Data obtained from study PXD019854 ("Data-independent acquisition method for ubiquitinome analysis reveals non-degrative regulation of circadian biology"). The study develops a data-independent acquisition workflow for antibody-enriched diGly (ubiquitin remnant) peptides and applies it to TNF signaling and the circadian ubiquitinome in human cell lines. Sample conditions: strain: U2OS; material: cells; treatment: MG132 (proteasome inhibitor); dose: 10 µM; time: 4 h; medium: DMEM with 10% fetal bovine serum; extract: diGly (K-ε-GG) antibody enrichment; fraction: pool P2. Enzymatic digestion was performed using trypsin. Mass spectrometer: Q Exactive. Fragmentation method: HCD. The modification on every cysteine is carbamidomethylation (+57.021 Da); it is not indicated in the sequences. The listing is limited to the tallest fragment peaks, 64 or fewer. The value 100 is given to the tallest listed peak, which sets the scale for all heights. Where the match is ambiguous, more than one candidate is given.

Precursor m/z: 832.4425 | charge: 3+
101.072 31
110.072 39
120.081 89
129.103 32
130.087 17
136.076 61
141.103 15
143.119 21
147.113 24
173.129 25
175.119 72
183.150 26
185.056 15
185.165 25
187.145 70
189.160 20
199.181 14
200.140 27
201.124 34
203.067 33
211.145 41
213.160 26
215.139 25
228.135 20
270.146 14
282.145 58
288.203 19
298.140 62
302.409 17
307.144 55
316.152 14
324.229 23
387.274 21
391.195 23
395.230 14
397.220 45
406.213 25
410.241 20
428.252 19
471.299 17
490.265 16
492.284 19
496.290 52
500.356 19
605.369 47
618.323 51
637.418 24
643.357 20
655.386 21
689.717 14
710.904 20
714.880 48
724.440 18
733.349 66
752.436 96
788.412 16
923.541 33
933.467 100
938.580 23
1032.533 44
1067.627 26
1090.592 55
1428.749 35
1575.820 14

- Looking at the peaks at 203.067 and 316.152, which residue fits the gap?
  A difference of 113.085 is observed; it matches leucine or isoleucine (L/I), residue mass 113.084.

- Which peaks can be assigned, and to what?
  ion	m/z
y1 +R	175.119
y3 +TD	391.195
y4 +V	490.265
y5 +Q	618.323
y6 +D	733.349
y8 +TV	933.467
y9 +V	1032.533
y12 +PGK[+114.0429]	1428.749
y12^2	714.880
y13 +F	1575.820
y13^2	788.412
y19^2	1090.592
b2 +DS	203.067
b3 +L	316.152
b2-H2O	185.056
b3-H2O	298.140
internal PPS	282.145
internal PLL	324.229
internal SLPP	395.230
internal PGK[+114.0429]	397.220
internal PLLF	471.299
internal PPSPL	492.284
internal PGK[+114.0429]V	496.290
internal PPSPLL	605.369
internal PSPLLF	655.386
Q immonium	101.072
F immonium	120.081

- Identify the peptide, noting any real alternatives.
  DSLPPSPLLFPGK[+114.0429]VTVDQVTDR, probability 99%

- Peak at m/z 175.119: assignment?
  At m/z 175.119 the ion is y1, which denotes the last residue (R), charge 1+.